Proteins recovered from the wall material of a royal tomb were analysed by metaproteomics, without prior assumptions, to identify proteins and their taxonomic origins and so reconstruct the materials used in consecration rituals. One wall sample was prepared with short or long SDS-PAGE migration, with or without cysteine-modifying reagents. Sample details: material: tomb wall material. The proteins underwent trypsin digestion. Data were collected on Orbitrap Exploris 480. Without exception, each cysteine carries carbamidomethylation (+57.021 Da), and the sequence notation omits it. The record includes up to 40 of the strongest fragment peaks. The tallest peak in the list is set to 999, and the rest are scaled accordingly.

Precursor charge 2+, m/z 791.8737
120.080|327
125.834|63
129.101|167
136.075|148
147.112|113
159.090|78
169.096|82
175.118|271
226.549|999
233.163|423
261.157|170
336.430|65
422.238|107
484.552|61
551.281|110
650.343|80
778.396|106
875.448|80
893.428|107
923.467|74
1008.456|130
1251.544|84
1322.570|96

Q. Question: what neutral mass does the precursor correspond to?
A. With 1.00728 as the proton mass, (m/z − 1.00728) × 2 = 1581.733 Da.

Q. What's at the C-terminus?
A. K, lysine.

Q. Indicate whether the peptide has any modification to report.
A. Yes, this peptide carries deamidation on N7.

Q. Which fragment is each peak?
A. 147.112 [y1] | 422.238 [y3] | 551.281 [y4] | 650.343 [y5] | 778.396 [y7] | 893.428 [y8] | 1008.456 [y9] | 1251.544 [y11] | 1322.570 [y12] | 261.157 [b2] | 129.101 [y1-H2O] | 233.163 [a2] | 120.080 [immonium F]

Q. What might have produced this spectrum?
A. {"FIADQDN(deam)GAVEFQK": 0.98}

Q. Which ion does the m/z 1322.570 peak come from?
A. m/z 1322.570 is identified as y12, representing the last 12 residues (ADQDNGAVEFQK), charge 1+.

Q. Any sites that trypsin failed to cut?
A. None present.